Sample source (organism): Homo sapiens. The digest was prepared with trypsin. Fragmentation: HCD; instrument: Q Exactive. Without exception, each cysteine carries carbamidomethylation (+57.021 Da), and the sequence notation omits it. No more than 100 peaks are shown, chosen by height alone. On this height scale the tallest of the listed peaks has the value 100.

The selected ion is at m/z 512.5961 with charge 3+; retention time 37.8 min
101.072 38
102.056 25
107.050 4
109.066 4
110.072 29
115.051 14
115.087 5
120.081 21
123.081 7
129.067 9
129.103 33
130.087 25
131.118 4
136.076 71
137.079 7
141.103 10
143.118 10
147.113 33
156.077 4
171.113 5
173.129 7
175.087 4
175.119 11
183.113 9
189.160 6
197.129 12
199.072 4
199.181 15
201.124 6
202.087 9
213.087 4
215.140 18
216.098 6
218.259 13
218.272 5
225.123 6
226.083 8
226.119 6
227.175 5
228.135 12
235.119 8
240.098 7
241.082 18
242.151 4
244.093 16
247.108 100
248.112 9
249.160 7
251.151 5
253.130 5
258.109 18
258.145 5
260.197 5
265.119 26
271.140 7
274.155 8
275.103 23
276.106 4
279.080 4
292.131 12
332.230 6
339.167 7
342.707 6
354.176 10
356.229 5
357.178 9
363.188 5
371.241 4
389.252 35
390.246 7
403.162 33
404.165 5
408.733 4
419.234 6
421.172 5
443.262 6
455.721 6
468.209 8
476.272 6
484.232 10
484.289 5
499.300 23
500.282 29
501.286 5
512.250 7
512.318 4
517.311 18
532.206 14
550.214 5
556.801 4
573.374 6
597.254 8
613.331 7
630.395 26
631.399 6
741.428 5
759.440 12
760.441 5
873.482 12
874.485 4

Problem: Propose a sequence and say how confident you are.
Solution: EYQELNELQK[GG]K 98%

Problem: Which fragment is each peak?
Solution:
ion	m/z
immonium Y	136.076
immonium Q	101.072
y2	389.252
y1-H2O	129.103
y1	147.113
b3-H2O	403.162
y3-NH3	500.282
y4	630.395
a2	265.119
a1	102.056
y1-NH3	130.087
y3-H2O	499.300
b2-H2O	275.103
y3	517.311
b4-H2O	532.206
y6	873.482
y5	759.440
ELN internal	357.178
y9-H2O 2+	613.331
immonium Y iso1	137.079
ELN-H2O internal	339.167
y4 iso1	631.399
b4	550.214
y5-H2O	741.428
y3-NH3 iso1	501.286
b3-H2O iso1	404.165
b3	421.172
y5 iso1	760.441
LQK[GG] internal	484.289
b2-H2O iso1	276.106
y2-H2O	371.241
y6 iso1	874.485

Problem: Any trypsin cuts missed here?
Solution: No missed sites.

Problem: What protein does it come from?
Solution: Protein mono-ADP-ribosyltransferase PARP14 (PARP14, Q460N5), residues 1471 to 1481.